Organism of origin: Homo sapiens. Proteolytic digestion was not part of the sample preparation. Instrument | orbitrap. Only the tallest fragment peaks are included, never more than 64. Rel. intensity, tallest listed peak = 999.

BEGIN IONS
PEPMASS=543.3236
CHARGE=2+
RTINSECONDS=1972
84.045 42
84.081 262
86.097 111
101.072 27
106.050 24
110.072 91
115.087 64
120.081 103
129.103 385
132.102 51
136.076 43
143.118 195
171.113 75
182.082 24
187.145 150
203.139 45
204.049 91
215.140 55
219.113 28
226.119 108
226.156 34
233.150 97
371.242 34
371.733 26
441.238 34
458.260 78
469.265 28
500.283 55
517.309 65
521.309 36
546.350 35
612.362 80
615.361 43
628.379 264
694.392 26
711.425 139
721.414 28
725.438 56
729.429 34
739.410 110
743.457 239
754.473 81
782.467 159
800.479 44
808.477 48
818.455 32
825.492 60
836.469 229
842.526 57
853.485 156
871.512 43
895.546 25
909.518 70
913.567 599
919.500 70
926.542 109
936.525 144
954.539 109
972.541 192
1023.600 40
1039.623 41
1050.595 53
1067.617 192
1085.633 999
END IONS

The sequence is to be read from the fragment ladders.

Neutral precursor mass: 1084.633 Da, from m/z 543.3236 at charge 2+.

y ions: C-terminus first, starting mass water plus a proton (19.018):
y1 132.102: +113.084 = L/I
y2 233.150: +101.048 = T
y4 458.260: +225.110 = perhaps P + Q (order unknown)
From the last y ion up to MH+: 627.38 = a stretch that the mass alone does not identify

b fragments, read from the N-terminus, starting with one proton (1.007):
b2 215.140: +214.133 = perhaps L/I + T (order unknown)
b3 371.242: +156.102 = R
b4 500.283: +129.041 = E
b5 628.379: +128.096 = K
b6 725.438: +97.059 = P
b7 853.485: +128.047 = Q
b8 954.539: +101.054 = T
Spacing between the final b ion and MH+ minus water: 113.09 = L/I

So far the sequence reads [214.133 Da]REKPQTL, with masses in place of the unread parts. Mass does not tell L from I, so L stands for either.

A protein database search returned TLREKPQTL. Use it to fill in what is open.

214.133 Da is TL, whose residues add up to 214.132.
Calculated mass 1084.624 Da; observed 1084.633 Da.

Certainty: 99%
Peak labels: 1085.633 (p), 628.379 (b5), 84.081 (imm K-17), 836.469 (b7-17), 853.485 (b7), 187.145 (a2), 936.525 (b8-18), 86.097 (imm L/I), 926.542 (a8), 954.539 (b8), 233.150 (y2), 458.260 (y4), 825.492 (a7), 725.438 (b6), 215.140 (b2), 500.283 (b4), 132.102 (y1), 84.045 (imm E-18), 371.242 (b3), 441.238 (y4-17), 469.265 (b8-17^2), 101.072 (imm Q)